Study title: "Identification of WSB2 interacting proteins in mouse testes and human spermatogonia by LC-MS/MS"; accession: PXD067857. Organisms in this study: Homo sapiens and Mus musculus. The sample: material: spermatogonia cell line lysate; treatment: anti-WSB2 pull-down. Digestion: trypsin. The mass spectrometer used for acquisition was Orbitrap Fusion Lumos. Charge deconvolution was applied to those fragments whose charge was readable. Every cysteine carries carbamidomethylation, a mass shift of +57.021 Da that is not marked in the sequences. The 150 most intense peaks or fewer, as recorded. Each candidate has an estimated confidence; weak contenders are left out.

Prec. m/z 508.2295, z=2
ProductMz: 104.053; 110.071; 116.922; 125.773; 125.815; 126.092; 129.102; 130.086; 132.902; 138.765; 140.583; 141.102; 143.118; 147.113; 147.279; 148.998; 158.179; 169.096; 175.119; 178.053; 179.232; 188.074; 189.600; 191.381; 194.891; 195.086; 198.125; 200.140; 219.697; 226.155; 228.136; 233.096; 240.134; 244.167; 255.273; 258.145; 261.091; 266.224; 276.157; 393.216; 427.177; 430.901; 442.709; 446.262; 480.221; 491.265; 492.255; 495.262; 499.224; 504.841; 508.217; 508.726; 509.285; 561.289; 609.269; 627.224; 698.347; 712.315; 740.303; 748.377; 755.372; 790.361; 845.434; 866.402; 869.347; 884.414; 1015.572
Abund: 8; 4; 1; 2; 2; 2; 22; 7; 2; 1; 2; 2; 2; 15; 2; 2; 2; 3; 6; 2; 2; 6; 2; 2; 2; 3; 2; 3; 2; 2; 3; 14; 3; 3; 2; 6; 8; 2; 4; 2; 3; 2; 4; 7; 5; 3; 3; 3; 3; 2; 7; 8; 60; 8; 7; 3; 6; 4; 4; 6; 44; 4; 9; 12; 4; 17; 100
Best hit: MEGHDGIEK 0.99
Modifications: none; Molecular formula: C41H66N12O16S; Calculated monoisotopic mass: 1014.4440 Da; Intensity explained: 40%; Bonds covered: 8 of 8; From protein: E3 ubiquitin-protein ligase DTX3L (DTX3L, Q8TDB6); Residues: 165-173; Organism: Homo sapiens
Peak annotations: 755.372 y7+; 129.102 y1-H2O+; 884.414 y8+; 147.113 y1+; 233.096 a2+; 866.402 y8-H2O+; 561.289 y5+; 104.053 imm. M; 261.091 b2+; 446.262 y4+; 130.086 y1-NH3+; 258.145 y2-H2O+; 698.347 y6+; 740.303 b7+; 869.347 b8+; 110.071 imm. H; 276.157 y2+; 442.709 y8++; 499.224 precursor-H2O++; 627.224 b6+